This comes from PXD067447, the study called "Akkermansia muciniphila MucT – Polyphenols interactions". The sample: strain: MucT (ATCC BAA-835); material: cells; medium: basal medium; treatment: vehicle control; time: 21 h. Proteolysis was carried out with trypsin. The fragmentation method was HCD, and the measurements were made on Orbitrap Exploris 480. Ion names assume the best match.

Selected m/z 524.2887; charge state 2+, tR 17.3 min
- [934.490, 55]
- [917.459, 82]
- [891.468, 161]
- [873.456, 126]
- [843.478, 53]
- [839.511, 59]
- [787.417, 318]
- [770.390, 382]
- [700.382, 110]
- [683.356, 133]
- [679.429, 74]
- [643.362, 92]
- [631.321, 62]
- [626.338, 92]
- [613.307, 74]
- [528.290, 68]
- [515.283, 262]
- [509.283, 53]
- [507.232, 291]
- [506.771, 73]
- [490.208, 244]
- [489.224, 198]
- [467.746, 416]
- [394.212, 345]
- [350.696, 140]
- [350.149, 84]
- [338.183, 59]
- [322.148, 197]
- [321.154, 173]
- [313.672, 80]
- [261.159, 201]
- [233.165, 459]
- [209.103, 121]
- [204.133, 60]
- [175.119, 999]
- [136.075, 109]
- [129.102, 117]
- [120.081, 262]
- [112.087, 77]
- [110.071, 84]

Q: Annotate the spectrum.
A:
175.119,y(1)
643.362,y(6)
700.382,y(7)
350.696,y(7)^2+
787.417,y(8)
394.212,y(8)^2+
934.490,y(9)
467.746,y(9)^2+
261.159,b(2)
873.456,b(9)
626.338,y(6)-NH3
313.672,y(6)-NH3^2+
683.356,y(7)-NH3
770.390,y(8)-NH3
917.459,y(9)-NH3
233.165,a(2)
515.283,precursor-H2O^2+
112.087,Imm-R-NH3
120.081,Imm-F

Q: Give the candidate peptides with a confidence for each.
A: LFSGPSAGRR
Assignment confidence: 99%